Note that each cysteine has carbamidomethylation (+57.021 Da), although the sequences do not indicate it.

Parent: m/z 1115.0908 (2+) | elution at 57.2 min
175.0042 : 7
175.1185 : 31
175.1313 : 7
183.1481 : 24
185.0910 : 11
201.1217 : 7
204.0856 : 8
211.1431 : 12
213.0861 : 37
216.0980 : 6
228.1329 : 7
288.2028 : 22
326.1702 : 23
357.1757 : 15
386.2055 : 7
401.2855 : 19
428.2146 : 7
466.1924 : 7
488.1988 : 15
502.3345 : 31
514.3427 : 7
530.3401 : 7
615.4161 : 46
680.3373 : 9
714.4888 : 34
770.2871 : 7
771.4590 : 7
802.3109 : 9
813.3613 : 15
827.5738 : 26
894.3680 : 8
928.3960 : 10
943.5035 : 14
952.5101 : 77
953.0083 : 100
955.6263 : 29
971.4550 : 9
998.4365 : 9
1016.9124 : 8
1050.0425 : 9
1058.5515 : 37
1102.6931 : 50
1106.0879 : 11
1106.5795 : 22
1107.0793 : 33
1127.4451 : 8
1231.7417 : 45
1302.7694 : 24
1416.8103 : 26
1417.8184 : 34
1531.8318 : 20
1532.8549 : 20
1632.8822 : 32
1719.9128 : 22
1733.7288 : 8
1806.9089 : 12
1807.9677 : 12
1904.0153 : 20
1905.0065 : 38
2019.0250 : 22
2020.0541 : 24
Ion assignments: 175.1185 y1 +R, 288.2028 y2 +I, 401.2855 y3 +I, 502.3345 y4 +T, 615.4161 y5 +L, 714.4888 y6 +V, 827.5738 y7 +L, 955.6263 y8 +Q, 1102.6931 y9 +F, 1231.7417 y10 +E, 1302.7694 y11 +A, 1416.8103 y12 +N, 1531.8318 y13 +D, 1632.8822 y14 +T, 1719.9128 y15 +S, 1904.0153 y17 +PS, 952.5101 y17++, 2019.0250 y18 +D, 1058.5515 y19++ +P, 211.1431 b2 +LP, 326.1702 b3 +D, 813.3613 b8, 998.4365 b10 +NA, 943.5035 y17-H2O++, 1050.0425 y19-NH3++, 183.1481 a2, 1106.0879 p-H2O++, 1106.5795 p-NH3++, 185.0910 internal-PS, 213.0861 internal-PD, 488.1988 internal-PSSTD, 953.0083 y17++ iso1, 1107.0793 p-NH3++ iso1, 1417.8184 y12 iso1, 1905.0065 y17 iso1
Top hit: LPDPSSTDNAEFQLVLTIIR (99%)
Modifications: none
Monoisotopic mass: 2228.1689 Da
Bond coverage: 18 of 19
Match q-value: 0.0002
Neutral mass: 2228.167 Da

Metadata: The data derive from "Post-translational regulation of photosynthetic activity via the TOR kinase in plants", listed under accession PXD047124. The origin of the sample is Nicotiana benthamiana. Recorded for this sample: material: leaf; treatment: biotin labelling; time: 30 min; extract: streptavidin enrichment of biotinylated proteins. Proteins were subjected to digestion with trypsin. MS2 spectra: HCD, acquired on Q Exactive.